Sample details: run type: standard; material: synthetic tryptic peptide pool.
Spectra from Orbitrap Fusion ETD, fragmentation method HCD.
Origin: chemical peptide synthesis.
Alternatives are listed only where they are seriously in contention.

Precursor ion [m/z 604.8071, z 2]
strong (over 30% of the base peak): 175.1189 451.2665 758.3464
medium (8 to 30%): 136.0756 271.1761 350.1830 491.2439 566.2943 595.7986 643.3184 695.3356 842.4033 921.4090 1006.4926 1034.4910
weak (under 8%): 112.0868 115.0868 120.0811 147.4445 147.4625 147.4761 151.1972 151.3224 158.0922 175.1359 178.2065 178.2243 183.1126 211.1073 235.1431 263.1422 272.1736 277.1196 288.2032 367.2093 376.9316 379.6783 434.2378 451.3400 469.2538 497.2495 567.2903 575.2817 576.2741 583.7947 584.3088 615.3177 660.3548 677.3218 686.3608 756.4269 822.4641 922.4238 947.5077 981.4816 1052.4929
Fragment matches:
175.12: y1+ +R
288.20: y2+ +L
451.27: y3+ +Y
566.29: y4+ +D
695.34: y5+ +E
842.40: y6+ +F
211.11: b2+ +(pyro)-QV
367.21: b3+ +R
643.32: b5+ +FE
758.35: b6+ +D
379.68: b6++
921.41: b7+ +Y
1034.49: b8+ +L
158.09: y1-NH3+
271.18: y2-NH3+
434.24: y3-NH3+
677.32: y5-H2O+
981.48: y7-NH3+
491.24: y7-NH3++
350.18: b3-NH3+
497.25: b4-NH3+
183.11: a2+
615.32: a5+
1006.49: a8+
595.80: precursor-H2O++
277.12: int FE
112.09: Imm-R-NH3
120.08: Imm-F
136.08: Imm-Y
567.29: y4+ iso1
922.42: b7+ iso1
ID: (pyro)-QVRFEDYLR, probability 99%
Mods: cyclisation to pyroglutamate on the N-terminus | Chemical formula: C55H81N15O16 | Intensity explained: 89% | Cleavages seen: 7 of 8 | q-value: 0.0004 | Measured neutral mass: 1207.600 Da | Order not shown by the fragments: Q1-V2